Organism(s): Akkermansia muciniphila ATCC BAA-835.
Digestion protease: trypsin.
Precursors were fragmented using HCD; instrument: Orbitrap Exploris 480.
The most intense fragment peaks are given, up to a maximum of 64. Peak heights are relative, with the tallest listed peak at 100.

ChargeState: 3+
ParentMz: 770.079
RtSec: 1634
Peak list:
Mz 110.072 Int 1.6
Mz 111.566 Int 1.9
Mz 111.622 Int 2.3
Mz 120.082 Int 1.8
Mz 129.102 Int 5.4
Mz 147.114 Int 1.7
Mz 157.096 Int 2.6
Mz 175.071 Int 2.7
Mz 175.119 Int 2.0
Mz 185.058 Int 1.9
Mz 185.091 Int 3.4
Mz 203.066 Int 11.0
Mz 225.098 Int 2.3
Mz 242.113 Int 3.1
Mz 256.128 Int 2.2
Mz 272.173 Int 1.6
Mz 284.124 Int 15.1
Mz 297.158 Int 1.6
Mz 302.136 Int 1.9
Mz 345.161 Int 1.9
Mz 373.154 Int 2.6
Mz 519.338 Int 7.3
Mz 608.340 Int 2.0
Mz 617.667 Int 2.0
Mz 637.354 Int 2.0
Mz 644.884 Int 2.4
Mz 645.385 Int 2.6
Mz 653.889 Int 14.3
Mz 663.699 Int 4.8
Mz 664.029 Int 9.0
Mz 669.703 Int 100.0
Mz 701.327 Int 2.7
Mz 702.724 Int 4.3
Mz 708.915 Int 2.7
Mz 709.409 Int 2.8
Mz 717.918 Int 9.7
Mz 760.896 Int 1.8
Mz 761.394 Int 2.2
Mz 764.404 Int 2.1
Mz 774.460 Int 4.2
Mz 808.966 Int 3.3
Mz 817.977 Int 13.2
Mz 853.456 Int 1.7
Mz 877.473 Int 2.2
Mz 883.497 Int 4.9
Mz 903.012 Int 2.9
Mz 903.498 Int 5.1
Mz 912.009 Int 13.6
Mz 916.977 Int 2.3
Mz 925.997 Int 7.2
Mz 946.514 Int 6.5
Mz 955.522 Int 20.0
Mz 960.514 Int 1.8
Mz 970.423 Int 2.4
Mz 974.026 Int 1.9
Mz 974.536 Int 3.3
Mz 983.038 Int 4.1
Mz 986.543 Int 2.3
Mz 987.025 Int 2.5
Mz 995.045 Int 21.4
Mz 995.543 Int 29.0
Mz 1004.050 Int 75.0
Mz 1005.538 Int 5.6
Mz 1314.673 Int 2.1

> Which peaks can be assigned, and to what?
- 175.12: y1 +R
- 272.17: y2 +P
- 519.34: y8++
- 653.89: y11++ +PGD
- 717.92: y12++ +Q
- 774.46: y13++ +I
- 817.98: y14++ +S
- 883.50: y15++ +M
- 912.01: y16++ +G
- 955.52: y17++ +S
- 1004.05: y18++ +P
- 669.70: y18+++
- 702.72: y19+++ +V
- 203.07: b2 +DS
- 302.14: b3 +V
- 644.88: y11-H2O++
- 708.92: y12-H2O++
- 709.41: y12-NH3++
- 808.97: y14-H2O++
- 903.50: y16-NH3++
- 946.51: y17-H2O++
- 995.05: y18-H2O++
- 995.54: y18-NH3++
- 185.06: b2-H2O
- 284.12: b3-H2O
- 175.07: a2
- 764.40: p-NH3+++
- 157.10: int. PS-CO
- 185.09: int. PS
- 242.11: int. PSG
- 373.15: int. PSGM
- 645.39: y11-H2O++ isotope

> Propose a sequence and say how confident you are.
DSVPSGMSIQPGDRVQLLRPR - 99%